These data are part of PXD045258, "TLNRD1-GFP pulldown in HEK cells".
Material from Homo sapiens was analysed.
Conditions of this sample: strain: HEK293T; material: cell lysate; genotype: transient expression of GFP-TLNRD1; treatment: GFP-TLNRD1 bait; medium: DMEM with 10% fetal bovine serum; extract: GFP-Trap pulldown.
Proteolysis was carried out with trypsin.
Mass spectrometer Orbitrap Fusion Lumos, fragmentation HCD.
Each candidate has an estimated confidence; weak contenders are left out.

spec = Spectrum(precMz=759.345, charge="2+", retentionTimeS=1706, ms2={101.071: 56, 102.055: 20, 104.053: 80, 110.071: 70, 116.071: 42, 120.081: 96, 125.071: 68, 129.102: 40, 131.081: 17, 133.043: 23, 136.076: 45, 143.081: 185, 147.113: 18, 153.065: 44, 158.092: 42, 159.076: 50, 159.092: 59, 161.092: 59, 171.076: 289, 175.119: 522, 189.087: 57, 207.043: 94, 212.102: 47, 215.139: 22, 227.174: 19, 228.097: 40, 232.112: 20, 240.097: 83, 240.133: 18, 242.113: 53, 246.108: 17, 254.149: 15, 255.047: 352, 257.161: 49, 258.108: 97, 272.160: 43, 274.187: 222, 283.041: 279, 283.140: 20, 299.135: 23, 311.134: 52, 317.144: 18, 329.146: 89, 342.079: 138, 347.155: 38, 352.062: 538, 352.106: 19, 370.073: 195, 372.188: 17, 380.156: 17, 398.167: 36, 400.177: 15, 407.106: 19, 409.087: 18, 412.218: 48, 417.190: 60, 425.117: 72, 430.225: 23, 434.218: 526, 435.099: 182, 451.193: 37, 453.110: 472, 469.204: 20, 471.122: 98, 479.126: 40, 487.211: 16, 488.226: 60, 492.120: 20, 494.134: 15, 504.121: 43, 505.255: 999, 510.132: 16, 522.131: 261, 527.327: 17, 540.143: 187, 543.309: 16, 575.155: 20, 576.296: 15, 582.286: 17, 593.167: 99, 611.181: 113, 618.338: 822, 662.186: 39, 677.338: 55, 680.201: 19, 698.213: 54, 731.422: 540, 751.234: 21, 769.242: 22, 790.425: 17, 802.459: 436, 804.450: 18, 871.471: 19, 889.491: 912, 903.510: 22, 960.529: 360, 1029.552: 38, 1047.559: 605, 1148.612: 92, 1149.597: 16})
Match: C(triox)MSTSASALLAC(cam)VR (very likely)
Mods: trioxidation on C1 and carbamidomethylation on C12
Molecular formula: C58H104N18O23S3
Theoretical neutral mass: 1516.6684 Da
Protein: Talin rod domain-containing protein 1 (TLNRD1, Q9H1K6)
Location: 220-233
Organism: Homo sapiens
Fragment annotation: {"immonium M": 104.053, "internal-SA-CO": 131.081, "immonium C(cam)": 133.043, "y1-NH3": 158.092, "internal-SA": 159.076, "internal-ST-CO": 161.092, "internal-ST-H2O": 171.076, "y1": 175.119, "internal-ST": 189.087, "internal-LL": 227.174, "internal-SAS-H2O": 228.097, "internal-SAS": 246.108, "internal-SAL-H2O": 254.149, "a2": 255.047, "y2-NH3": 257.161, "internal-SAL": 272.160, "y2": 274.187, "b2": 283.041, "internal-SASA": 317.144, "a3": 342.079, "internal-STSA": 347.155, "b3-H2O": 352.062, "b3": 370.073, "y3-NH3": 417.190, "y3": 434.218, "b4-H2O": 453.110, "b4": 471.122, "y4-NH3": 488.226, "y4": 505.255, "b5-H2O": 540.143, "b6-H2O": 611.181, "y5": 618.338, "b7-H2O": 698.213, "y6": 731.422, "b8-H2O": 769.242, "y7": 802.459, "y8": 889.491, "y9": 960.529, "y10-H2O": 1029.552, "y10": 1047.559, "y11": 1148.612}